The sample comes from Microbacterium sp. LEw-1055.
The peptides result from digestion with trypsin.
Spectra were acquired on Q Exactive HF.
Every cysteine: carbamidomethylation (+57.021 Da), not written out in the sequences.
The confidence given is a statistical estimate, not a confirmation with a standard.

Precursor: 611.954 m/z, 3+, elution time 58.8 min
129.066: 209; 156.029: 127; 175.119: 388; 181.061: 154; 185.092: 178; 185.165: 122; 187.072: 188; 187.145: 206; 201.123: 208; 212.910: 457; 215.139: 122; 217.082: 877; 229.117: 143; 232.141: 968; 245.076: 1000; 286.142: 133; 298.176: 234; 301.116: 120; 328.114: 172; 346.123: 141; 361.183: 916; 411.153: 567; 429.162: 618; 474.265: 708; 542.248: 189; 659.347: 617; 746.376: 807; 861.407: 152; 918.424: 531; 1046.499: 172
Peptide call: DETTIVEGAGDSGQIEGR, secure, 99%
Modifications: none | Chemical formula: C73H120N22O33 | Theoretical neutral mass: 1832.8388 Da | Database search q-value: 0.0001 | Precursor neutral mass: 1832.840 Da | Residues the ladder does not order: D1-E2, T4-E7, G8-A9, G13-Q14
Annotated peaks:
129.066,int GA
175.119,y1
187.072,int EG
187.145,int TI-28
201.123,int VE-28
215.139,int TI
217.082,a2
229.117,int VE
232.141,y2
245.076,b2
286.142,int VEG
301.116,int GAGD
328.114,b3-18
346.123,b3
361.183,y3
429.162,b4-18
474.265,y4
542.248,b5-18
659.347,y6
746.376,y7
861.407,y8
918.424,y9
1046.499,y11